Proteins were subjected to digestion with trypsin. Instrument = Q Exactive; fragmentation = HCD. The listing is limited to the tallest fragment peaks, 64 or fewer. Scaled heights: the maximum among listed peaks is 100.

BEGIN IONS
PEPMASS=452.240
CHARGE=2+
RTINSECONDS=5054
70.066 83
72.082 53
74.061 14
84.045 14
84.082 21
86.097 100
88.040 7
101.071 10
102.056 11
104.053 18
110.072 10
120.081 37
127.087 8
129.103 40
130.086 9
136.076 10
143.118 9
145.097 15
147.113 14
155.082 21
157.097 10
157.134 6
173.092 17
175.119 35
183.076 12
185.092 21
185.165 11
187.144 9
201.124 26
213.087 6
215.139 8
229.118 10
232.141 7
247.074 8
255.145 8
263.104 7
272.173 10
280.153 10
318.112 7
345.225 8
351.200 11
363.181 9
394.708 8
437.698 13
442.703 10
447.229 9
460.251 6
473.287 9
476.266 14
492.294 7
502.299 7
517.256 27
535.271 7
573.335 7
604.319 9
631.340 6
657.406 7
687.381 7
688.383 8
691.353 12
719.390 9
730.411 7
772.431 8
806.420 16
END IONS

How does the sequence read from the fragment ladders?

Precursor m/z 452.240 at 2+ works out to 902.465 Da neutral mass.

Here is the y series, read from the C-terminus and starting from water plus a proton (19.018):
y1 175.119: +156.101 = R
y3 345.225: +170.106 = possibly A + V, or G + L/I (order not shown)
y4 473.287: +128.062 = Q
y6 657.406: +184.119 = possibly A + L/I (order not shown)
y7 772.431: +115.025 = D
Step from the last y ion to MH+: 131.04 = M

b-ion ladder, read starting at the N-terminus, from a single proton (1.007):
b2 247.074: +246.067 = possibly D + M (order not shown)
b3 318.112: +71.038 = A

Between the cleavages of b 318.112 and y 473.287, by the precursor mass: 113.08 = L/I

From these steps alone: MDALQ<170.106>R. Each L may be isoleucine.

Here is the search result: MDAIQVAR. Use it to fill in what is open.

The gap of 170.106 is VA, calculated 170.106.
Total: 902.464 Da calculated, 902.465 Da from the precursor.

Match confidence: 0.90
Peak assignments: immonium V (72.082), immonium Q-NH3 (84.045), immonium L/I (86.097), immonium D (88.040), immonium Q (101.071), immonium M (104.053), y1 (175.119), b2 (247.074), b3 (318.112), y3 (345.225), y4 (473.287), y6 (657.406), y7 (772.431)